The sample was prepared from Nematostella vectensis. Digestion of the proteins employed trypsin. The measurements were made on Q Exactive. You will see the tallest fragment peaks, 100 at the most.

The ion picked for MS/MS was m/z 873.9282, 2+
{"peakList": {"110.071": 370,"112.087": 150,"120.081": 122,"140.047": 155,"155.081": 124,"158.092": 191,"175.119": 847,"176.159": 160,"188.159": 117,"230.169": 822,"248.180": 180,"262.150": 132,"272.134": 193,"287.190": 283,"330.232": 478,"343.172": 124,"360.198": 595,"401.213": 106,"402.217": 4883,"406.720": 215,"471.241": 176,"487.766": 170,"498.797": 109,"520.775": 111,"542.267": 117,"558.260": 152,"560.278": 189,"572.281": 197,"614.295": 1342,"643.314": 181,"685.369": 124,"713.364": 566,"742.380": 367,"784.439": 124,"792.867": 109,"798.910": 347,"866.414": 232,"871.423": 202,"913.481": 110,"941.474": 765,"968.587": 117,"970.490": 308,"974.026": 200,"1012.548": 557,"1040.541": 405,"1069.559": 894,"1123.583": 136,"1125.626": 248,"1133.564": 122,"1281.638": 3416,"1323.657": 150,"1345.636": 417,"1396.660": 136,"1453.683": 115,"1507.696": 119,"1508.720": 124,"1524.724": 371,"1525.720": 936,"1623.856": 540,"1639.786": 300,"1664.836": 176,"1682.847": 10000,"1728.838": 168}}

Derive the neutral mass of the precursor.
The m/z less the proton mass (1.00728), all multiplied by 2, is 1745.842 Da.

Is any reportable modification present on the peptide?
Yes, it has a TMT 6/10/11-plex tag on the N-terminus and oxidation on M9.

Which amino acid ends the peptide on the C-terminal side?
R, that is, arginine.

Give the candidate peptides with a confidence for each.
(tmt)-GDPDVVEVM(ox)AEANR, 99%

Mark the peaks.
112.09 immonium R-NH3, 158.09 y1-NH3, 175.12 y1, 230.17 tag ion, 272.13 y2-NH3, 287.19 b1, 343.17 y3-NH3, 360.20 y3, 402.22 b2, 542.27 y5-H2O, 560.28 y5, 614.30 b4, 643.31 y6-CH4SO, 685.37 a5, 713.36 b5, 742.38 y7-CH4SO, 871.42 y8-CH4SO, 913.48 a7, 941.47 b7, 970.49 y9-CH4SO, 1012.55 a8, 1040.54 b8, 1069.56 y10-CH4SO, 1123.58 b9-CH4SO, 1133.56 y10, 1281.64 y12-CH4SO, 1323.66 b11-CH4SO, 1345.64 y12, 1396.66 y13-CH4SO

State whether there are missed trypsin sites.
There are none.

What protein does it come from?
VWFA domain-containing protein (NEMVEDRAFT_v1g207953, A7S7E3), residues 6168 to 6181.

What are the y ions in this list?
y1, y3, y5, y10 and y12.

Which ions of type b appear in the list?
b1, b2, b4, b5, b7 and b8.